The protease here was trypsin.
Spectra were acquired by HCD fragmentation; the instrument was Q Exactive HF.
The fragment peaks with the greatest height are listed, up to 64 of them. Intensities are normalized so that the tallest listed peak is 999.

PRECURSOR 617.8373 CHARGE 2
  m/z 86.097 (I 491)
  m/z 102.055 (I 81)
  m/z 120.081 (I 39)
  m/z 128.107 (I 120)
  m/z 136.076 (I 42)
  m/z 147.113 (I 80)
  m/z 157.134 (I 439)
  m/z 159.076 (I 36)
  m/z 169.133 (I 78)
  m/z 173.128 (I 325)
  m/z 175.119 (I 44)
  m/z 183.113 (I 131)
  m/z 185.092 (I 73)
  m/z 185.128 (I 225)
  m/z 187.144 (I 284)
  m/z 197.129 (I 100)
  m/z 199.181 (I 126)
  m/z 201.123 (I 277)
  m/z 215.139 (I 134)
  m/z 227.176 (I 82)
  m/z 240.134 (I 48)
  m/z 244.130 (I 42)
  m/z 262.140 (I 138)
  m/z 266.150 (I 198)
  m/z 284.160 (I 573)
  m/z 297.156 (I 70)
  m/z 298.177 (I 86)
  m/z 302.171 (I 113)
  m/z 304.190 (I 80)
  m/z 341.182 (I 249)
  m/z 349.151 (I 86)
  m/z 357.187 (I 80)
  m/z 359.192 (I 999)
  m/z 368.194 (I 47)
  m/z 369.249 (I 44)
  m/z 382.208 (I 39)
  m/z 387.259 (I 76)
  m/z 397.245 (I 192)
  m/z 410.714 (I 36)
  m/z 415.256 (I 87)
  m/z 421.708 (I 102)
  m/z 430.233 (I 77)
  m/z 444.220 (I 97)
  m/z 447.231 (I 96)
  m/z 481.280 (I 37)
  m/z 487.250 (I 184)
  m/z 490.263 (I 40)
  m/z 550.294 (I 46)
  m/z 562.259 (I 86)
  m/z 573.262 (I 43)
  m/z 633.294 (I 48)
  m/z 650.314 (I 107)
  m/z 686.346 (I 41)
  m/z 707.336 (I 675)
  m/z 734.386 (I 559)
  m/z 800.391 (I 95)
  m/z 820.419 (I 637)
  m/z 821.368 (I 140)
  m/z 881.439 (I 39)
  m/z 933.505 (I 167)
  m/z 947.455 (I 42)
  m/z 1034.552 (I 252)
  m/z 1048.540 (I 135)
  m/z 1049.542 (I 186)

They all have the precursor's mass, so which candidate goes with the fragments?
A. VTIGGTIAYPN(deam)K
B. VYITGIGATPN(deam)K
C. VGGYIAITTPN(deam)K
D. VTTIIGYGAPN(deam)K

VTTIIGYGAPN(deam)K, option D.

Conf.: almost certain, 99%
Assignments:
86.097  imm(L/I)
136.076  imm(Y)
147.113  y_1
173.128  a_2
183.113  b_2-18
187.144  internal-TI-28
197.129  internal-TI-18
199.181  internal-II-28
201.123  b_2
215.139  internal-TI
227.176  internal-II
244.130  y_2-18
262.140  y_2
284.160  b_3-18
302.171  b_3
341.182  y_3-18
349.151  internal-GYGA
359.192  y_3
387.259  a_4
397.245  b_4-18
410.714  y_8^2
415.256  b_4
430.233  y_4
487.250  y_5
633.294  y_6-17
650.314  y_6
707.336  y_7
820.419  y_8
933.505  y_9
1034.552  y_10